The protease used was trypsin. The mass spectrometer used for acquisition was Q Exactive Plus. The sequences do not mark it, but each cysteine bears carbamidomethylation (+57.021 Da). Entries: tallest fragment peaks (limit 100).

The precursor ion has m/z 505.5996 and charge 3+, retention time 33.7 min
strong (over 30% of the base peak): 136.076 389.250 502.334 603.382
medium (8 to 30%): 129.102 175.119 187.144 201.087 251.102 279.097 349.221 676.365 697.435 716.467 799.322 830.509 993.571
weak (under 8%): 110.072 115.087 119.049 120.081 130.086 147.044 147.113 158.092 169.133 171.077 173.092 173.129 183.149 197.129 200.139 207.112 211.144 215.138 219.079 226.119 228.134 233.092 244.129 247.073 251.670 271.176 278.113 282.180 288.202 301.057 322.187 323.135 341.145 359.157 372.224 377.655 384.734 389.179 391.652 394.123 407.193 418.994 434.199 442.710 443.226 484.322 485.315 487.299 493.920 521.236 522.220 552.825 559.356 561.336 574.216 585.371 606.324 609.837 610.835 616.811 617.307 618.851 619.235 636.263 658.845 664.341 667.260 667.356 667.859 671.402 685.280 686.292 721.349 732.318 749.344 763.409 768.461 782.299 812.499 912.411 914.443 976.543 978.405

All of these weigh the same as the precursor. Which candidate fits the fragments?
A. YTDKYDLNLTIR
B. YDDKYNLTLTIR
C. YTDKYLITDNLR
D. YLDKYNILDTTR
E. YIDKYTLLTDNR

B, peptide YDDKYNLTLTIR. Matched fragment ions of the b and y series: 6 for A, 18 for B, 3 for C, 2 for D and 2 for E.

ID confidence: 99%
Annotated peaks:
  136.076 Y immonium
  158.092 y1-NH3+
  175.119 y1+
  187.144 internal LT-CO
  197.129 internal LT-H2O
  200.139 internal NL-CO
  215.138 internal LT
  228.134 internal NL
  244.129 internal DK
  251.102 a2+
  251.670 y4++
  271.176 y2-NH3+
  278.113 internal YN
  279.097 b2+
  288.202 y2+
  359.157 internal DDK
  372.224 y3-NH3+
  389.250 y3+
  391.652 b6-NH3++
  394.123 b3+
  407.193 internal DKY
  484.322 y4-H2O+
  502.334 y4+
  521.236 internal DKYN
  522.220 b4+
  552.825 y9-NH3++
  561.336 y9++
  585.371 y5-H2O+
  603.382 y5+
  618.851 y10++
  667.356 y11-H2O++
  667.859 y11-H2O++ 13C
  676.365 y11++
  685.280 b5+
  716.467 y6+
  782.299 b6-NH3+
  799.322 b6+
  812.499 y7-H2O+
  830.509 y7+
  912.411 b7+
  976.543 y8-NH3+
  993.571 y8+